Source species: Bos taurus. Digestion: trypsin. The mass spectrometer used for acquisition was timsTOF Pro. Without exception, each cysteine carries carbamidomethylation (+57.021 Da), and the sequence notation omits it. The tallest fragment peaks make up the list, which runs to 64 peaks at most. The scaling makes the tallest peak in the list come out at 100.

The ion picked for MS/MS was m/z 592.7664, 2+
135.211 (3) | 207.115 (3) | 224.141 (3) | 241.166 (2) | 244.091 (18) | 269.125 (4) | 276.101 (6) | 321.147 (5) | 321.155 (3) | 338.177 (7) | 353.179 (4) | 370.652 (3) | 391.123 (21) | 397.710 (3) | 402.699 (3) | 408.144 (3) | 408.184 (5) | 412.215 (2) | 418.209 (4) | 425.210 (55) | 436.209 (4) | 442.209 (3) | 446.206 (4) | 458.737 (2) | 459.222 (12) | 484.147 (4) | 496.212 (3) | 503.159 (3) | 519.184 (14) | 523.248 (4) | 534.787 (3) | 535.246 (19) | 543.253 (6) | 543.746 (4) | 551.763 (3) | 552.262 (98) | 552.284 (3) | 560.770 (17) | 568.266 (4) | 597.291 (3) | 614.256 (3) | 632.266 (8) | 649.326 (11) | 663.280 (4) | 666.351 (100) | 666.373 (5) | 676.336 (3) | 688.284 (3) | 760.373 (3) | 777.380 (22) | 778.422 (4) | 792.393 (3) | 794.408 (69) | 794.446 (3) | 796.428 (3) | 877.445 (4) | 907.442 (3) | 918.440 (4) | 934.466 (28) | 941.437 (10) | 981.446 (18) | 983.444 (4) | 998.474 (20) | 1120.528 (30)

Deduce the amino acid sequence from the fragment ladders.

Given a precursor m/z of 592.7664 and a charge of 2+, the neutral mass equals 1183.518 Da.

y ions, from the C-terminus, starting at water plus a proton (19.018):
y2 338.177: +319.159 = a mass that would fit R + Y
y3 425.210: +87.033 = S
y5 666.351: +241.141 = a mass that would fit L/I + Q
y6 794.408: +128.057 = Q
y7 941.437: +147.029 = M(+15.99)
y8 998.474: +57.037 = G
Step from the last y ion to MH+: 186.05 = a mass that would fit A + D, or E + G

The b series is read from the N-terminus and starts from a proton (1.007):
b? 244.091: +243.084 = a mass that would fit D + Q, or E + N, or G + W
b? 391.123: +147.032 = M(+15.99)
b? 519.184: +128.061 = Q
b? 632.266: +113.082 = L/I

Across the two ladders, b 632.266 to the complement of y 425.210: 128.06 = Q

What the steps support is (186.05 Da)GM(ox)QLQS(319.159 Da); they leave the rest open. Mass does not tell L from I, so L stands for either.

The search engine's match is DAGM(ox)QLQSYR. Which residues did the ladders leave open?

The gap of 186.05 is DA, calculated 186.064.
The gap of 319.159 is YR, calculated 319.164.
Calculated mass 1183.529 Da; observed 1183.518 Da.

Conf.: secure
Assignments: 338.177: y2; 425.210: y3; 666.351: y5; 794.408: y6; 397.710: y6^2+; 941.437: y7; 998.474: y8; 535.246: y9^2+; 244.091: b3; 391.123: b4; 519.184: b5; 632.266: b6; 321.155: y2-NH3; 408.184: y3-NH3; 649.326: y5-NH3; 777.380: y6-NH3; 877.445: y7-CH4SO; 934.466: y8-CH4SO; 981.446: y8-NH3; 568.266: b6-CH4SO; 614.256: b6-H2O; 560.770: parent-CH4SO^2+; 446.206: internal-GM(ox)QL